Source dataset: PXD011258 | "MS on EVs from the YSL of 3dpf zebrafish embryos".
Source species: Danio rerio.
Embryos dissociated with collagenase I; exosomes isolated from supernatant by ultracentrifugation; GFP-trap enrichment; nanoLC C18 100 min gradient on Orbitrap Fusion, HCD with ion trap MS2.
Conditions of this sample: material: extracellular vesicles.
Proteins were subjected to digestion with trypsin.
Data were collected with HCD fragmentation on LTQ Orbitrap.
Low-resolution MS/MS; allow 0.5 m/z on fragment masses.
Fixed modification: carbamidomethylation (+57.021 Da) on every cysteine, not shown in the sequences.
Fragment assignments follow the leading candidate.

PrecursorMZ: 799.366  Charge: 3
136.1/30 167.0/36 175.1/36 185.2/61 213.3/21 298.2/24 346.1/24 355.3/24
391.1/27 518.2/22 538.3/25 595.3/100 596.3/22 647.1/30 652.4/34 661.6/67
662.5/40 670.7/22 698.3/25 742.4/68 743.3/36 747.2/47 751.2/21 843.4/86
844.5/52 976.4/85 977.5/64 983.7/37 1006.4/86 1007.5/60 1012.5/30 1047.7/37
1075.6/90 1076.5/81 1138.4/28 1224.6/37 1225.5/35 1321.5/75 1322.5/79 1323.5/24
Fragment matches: 175.1 (y1+), 391.1 (y3+), 595.3 (y5+), 298.2 (y5++), 742.4 (y6+), 843.4 (y7+), 1006.4 (y8+), 1224.6 (y10+), 1321.5 (y11+), 661.6 (y11++), 518.2 (b4+), 976.4 (b8+), 1075.6 (b9+), 538.3 (y4+ or b9++), 136.1 (Imm-Y), 596.3 (y5+ isotope), 743.3 (y6+ isotope), 844.5 (y7+ isotope), 977.5 (b8+ isotope), 1007.5 (y8+ isotope), 1225.5 (y10+ isotope)
Ranked matches:
#1 KM[Oxidation]EIIDDDVPSMYTFGFTDR | confident, 99%
Modifications: oxidation on M2
Calculated monoisotopic mass: 2395.0712 Da
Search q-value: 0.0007
Protein match: Crystallin, beta B1,-like 2 (crybb1l2, A7E2K5)
Residues: 136-155
Neutral mass: 2395.076 Da
Residues the ladder does not order: K1-I4, I5-D8, S11-M12, G16-F17, T18-D19